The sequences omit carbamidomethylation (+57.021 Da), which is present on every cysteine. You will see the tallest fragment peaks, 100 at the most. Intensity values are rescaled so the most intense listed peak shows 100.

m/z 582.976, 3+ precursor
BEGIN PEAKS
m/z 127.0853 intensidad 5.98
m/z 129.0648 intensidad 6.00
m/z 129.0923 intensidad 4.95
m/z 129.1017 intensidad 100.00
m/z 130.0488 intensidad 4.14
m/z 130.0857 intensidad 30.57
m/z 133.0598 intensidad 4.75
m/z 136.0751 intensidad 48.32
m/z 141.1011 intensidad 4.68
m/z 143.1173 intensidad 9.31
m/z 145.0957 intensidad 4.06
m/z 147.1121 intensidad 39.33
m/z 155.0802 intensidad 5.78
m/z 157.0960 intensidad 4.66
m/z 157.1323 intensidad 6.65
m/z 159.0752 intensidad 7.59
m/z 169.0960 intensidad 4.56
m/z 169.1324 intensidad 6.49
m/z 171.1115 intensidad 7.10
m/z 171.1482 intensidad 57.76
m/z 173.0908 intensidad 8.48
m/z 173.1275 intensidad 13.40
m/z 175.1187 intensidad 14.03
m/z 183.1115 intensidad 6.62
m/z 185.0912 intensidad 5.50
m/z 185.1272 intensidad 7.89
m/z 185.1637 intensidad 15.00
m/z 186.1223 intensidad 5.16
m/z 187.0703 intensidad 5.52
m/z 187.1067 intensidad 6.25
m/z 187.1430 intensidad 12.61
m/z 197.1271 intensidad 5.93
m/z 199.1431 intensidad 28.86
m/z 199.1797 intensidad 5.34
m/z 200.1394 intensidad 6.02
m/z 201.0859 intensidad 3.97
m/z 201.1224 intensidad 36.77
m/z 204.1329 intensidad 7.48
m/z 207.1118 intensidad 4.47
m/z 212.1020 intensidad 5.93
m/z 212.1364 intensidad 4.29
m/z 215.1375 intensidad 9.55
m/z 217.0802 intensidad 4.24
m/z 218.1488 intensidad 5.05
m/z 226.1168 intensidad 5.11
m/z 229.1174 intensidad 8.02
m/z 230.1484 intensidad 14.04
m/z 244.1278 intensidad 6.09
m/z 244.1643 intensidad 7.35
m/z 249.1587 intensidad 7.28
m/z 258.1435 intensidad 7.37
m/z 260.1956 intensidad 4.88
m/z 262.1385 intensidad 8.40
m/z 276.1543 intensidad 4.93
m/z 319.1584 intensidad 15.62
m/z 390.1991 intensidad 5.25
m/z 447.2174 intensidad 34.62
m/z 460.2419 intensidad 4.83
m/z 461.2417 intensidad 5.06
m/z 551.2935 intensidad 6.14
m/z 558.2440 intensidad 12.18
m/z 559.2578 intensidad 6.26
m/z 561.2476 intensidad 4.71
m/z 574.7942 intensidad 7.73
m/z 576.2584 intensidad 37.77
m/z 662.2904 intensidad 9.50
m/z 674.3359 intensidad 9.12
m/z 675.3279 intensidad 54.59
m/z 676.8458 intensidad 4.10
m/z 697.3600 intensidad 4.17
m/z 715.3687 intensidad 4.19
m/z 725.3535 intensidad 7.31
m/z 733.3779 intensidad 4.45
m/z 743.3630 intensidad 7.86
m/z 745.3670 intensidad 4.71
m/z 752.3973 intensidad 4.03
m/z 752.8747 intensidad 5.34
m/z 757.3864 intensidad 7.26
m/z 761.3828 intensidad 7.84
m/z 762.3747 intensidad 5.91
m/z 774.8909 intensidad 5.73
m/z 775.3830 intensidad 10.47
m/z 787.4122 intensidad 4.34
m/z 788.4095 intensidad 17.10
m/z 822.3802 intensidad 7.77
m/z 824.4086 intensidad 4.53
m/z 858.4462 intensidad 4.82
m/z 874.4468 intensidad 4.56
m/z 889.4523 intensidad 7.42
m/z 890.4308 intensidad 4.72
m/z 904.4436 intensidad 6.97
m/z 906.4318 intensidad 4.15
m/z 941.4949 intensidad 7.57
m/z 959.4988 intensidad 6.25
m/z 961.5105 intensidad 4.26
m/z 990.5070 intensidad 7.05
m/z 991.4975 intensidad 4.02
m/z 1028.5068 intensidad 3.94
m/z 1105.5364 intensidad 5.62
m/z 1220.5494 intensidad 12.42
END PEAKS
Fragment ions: 147.1121 -> y1 +K | 262.1385 -> y2 +D | 319.1584 -> y3 +G | 390.1991 -> y4 +A | 447.2174 -> y5 +G | 576.2584 -> y6 +E | 675.3279 -> y7 +V | 788.4095 -> y8 +L | 889.4523 -> y9 +T | 990.5070 -> y10 +T | 1105.5364 -> y11 +D | 1220.5494 -> y12 +D | 725.3535 -> y14^2 +TK | 774.8909 -> y15^2 +V | 199.1431 -> b2 +VV | 858.4462 -> b8 | 959.4988 -> b9 +T | 129.1017 -> y1-H2O | 130.0857 -> y1-NH3 | 244.1278 -> y2-H2O | 558.2440 -> y6-H2O | 941.4949 -> b9-H2O | 171.1482 -> a2
Ranked matches:
- VVVTKDDTTLVEGAGDK, 99%
Explained intensity: 47% | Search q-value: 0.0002 | Residues the ladder does not order: T4-K5

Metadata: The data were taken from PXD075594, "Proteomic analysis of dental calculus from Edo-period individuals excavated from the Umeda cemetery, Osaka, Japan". Sample conditions: organism: Homo sapiens; material: dental calculus (archaeological). Proteins were digested with trypsin. The peptide ions were fragmented by HCD; the mass spectrometer was Q Exactive Plus.